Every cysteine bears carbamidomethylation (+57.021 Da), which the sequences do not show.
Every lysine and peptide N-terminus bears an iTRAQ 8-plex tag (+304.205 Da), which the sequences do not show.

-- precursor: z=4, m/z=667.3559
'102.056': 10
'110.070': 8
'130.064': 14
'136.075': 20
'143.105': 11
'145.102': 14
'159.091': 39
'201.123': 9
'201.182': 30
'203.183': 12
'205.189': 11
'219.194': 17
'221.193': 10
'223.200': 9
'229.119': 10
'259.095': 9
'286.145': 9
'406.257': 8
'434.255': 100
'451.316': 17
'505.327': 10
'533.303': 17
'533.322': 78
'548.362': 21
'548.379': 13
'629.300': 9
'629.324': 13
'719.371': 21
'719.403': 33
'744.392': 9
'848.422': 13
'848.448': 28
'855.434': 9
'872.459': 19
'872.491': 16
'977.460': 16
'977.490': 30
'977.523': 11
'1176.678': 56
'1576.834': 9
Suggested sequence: EVWEELDGLDPNRFNPK [0.99]
Calculated monoisotopic mass: 2665.3961 Da | Share of listed intensity explained: 57% | Cleavages seen: 9 of 16 | Species: Felis catus | Neutral mass: 2665.394 Da
Fragment assignments: y1 (451.316), y2 (548.379), y7 (1176.678), y11 (1576.834), b1 (434.255), b2 (533.322), b3 (719.403), b4 (848.448), b5 (977.490), a1 (406.257), a2 (505.327), LD-CO internal (201.123), LD internal (229.119), imm(E) (102.056), imm(W) (159.091)

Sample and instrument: The sample was obtained from Felis catus. Proteolysis was carried out with trypsin. Recorded on TripleTOF 5600.